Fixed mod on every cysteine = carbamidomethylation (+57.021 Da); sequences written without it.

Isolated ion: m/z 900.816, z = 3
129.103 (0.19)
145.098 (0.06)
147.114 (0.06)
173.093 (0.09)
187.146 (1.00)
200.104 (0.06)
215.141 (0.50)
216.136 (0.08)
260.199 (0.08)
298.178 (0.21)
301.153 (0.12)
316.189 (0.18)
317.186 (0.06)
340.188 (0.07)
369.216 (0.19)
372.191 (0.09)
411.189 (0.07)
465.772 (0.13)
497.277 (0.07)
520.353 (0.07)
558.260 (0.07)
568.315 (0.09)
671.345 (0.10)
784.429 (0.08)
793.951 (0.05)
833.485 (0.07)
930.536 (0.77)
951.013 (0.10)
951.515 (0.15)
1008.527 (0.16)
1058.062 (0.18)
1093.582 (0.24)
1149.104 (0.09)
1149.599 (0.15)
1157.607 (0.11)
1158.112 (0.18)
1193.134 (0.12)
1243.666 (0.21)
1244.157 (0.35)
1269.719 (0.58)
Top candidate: TLTAQAVDWETSKPLEPPSEFIIK
ID confidence: confident, 99%
Modified residues: none | Calculated monoisotopic mass: 2699.4058 Da | Explained intensity: 90% | Source protein: Cadherin-8 (CDH8, P55286) | Observed mass: 2699.426 Da | Stretches of unproven order: T1-L2, W9-K13, P14-E16, P18-E20
Ions assigned: 129.103 [y_1-H2O] | 145.098 [TA-CO internal] | 147.114 [y_1] | 173.093 [TA internal] | 187.146 [y_3^2] | 200.104 [AQ internal] | 215.141 [b_2] | 216.136 [SK internal] | 260.199 [y_2] | 298.178 [b_3-H2O] | 301.153 [TAQ internal] | 316.189 [b_3] | 317.186 [TSK internal] | 340.188 [PLE internal] | 369.216 [b_4-H2O] | 372.191 [TAQA internal] | 411.189 [EPPS internal] | 465.772 [y_8^2] | 497.277 [b_5-H2O] | 520.353 [y_4] | 558.260 [PPSEF internal] | 568.315 [b_6-H2O] | 671.345 [PPSEFI internal] | 833.485 [y_7] | 930.536 [y_8] | 951.013 [y_16^2] | 951.515 [y_16^2 13C] | 1008.527 [y_17^2] | 1058.062 [y_18^2] | 1093.582 [y_19^2] | 1149.104 [y_20-NH3^2] | 1149.599 [y_20-NH3^2 13C] | 1157.607 [y_20^2] | 1158.112 [y_20^2 13C] | 1193.134 [y_21^2] | 1269.719 [y_11]

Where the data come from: The sample was sourced from Homo sapiens. Fragmentation was carried out by HCD.